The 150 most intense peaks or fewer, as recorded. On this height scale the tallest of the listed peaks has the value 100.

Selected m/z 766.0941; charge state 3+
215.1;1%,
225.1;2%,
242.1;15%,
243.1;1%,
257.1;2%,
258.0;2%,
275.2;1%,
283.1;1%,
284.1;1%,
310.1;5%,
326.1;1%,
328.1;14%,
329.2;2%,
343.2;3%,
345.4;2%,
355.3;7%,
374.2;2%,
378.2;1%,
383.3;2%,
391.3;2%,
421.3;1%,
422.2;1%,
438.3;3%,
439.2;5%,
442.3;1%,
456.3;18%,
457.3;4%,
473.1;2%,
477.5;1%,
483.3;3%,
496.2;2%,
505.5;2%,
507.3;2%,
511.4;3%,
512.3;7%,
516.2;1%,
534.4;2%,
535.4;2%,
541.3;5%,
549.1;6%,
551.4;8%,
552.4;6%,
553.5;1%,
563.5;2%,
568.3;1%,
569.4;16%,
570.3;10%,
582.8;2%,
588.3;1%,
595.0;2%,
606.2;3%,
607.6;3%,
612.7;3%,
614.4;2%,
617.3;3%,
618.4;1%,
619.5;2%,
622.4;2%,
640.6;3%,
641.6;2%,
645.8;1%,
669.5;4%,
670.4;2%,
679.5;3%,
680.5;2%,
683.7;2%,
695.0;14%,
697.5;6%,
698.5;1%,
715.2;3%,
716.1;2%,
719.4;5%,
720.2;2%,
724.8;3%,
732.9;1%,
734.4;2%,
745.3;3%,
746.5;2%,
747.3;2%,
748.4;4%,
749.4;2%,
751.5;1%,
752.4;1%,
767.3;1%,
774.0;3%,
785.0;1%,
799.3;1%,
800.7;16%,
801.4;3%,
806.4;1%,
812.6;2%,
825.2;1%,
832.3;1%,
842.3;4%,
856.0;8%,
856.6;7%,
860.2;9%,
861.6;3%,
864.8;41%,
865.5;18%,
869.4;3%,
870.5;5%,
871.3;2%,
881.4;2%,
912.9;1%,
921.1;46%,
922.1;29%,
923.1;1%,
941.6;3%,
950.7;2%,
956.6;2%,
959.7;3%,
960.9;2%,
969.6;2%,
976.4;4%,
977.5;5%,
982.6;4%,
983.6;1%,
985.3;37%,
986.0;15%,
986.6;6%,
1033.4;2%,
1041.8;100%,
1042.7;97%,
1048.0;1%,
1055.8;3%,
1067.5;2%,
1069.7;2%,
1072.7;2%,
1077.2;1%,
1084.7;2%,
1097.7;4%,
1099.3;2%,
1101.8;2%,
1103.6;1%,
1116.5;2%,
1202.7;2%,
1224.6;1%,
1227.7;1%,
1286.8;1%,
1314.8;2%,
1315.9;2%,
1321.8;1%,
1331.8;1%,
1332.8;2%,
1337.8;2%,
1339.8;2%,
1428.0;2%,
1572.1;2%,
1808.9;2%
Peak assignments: 374.2 (y3), 511.4 (y4), 869.4 (y7), 982.6 (y8), 1337.8 (y11), 800.7 (y13^2), 864.8 (y14^2), 921.1 (y15^2), 985.3 (y16^2), 1041.8 (y17^2), 695.0 (y17^3), 328.1 (b3), 456.3 (b4), 569.4 (b5), 697.5 (b6), 860.2 (b7), 959.7 (b8), 1428.0 (b12), 622.4 (y5-18), 310.1 (b3-18), 438.3 (b4-18), 439.2 (b4-17), 551.4 (b5-18), 941.6 (b8-18), 457.3 (b4 iso1), 698.5 (b6 iso1), 983.6 (y8 iso1)
Sequences that fit: {"TILQIQYVLQNLTQEHVQK": "99%"}
Formula: C103H170N28O31
Error: +0.8 ppm
Cleavages seen: 11 of 18
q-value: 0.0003
Organism: Rattus norvegicus
Precursor neutral mass: 2295.260 Da

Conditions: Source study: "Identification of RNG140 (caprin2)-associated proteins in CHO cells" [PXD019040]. The sample under study is from Rattus norvegicus. The peptides come from proteins digested with trypsin. Recorded on LTQ Orbitrap Elite. Fragments were measured at unit resolution, so match them within 0.5 m/z.